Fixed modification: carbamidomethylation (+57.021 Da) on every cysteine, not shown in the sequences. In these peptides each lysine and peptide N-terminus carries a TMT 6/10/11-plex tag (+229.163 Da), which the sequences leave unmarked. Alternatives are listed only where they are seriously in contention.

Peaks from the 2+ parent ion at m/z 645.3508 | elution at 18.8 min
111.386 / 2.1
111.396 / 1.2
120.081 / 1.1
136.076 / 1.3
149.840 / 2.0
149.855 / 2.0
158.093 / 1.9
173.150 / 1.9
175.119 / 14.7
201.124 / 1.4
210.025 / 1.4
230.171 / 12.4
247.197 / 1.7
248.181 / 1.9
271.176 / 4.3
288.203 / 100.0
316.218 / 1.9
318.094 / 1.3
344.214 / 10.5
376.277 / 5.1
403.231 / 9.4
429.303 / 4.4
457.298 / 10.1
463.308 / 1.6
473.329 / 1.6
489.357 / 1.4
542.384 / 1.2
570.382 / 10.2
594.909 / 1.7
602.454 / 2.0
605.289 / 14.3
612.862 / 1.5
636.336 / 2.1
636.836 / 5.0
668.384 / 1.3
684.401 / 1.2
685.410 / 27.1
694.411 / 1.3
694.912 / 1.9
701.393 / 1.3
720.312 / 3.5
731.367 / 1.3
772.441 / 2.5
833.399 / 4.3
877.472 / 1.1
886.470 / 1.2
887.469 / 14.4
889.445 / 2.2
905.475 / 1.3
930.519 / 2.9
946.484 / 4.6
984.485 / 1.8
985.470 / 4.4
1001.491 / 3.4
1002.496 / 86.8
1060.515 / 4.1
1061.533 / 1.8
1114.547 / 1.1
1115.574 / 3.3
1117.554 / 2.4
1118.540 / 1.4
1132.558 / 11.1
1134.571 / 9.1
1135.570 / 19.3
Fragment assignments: 288.203 -> y(2), 1002.496 -> b(7), 685.410 -> b(4), 175.119 -> y(1), 887.469 -> b(6), 605.289 -> y(5), 230.171 -> whole tag, 344.214 -> b(1), 570.382 -> b(3), 457.298 -> b(2), 403.231 -> y(3), 636.836 -> prec-NH3++, 946.484 -> y(8), 985.470 -> b(7)-NH3, 429.303 -> a(2), 833.399 -> y(7), 271.176 -> y(2)-NH3, 720.312 -> y(6), 1115.574 -> b(8), 772.441 -> b(5), 316.218 -> a(1), 158.093 -> y(1)-NH3, 984.485 -> b(7)-H2O, 318.094 -> internal DSD, 668.384 -> b(4)-NH3, 542.384 -> a(3)
What it could be:
1. NLLDSDDIR - 99%
PTMs: only the fixed ones
Calculated monoisotopic mass: 1288.6826 Da
Explained intensity: 77%
Bond coverage: 8 of 8
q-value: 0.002

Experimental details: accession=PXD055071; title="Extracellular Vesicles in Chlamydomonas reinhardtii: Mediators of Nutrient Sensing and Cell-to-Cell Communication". Taxonomy: Chlamydomonas reinhardtii. The sample: material: extracellular vesicles from culture medium. Digested with trypsin. How were the spectra acquired? On Orbitrap Fusion, using HCD.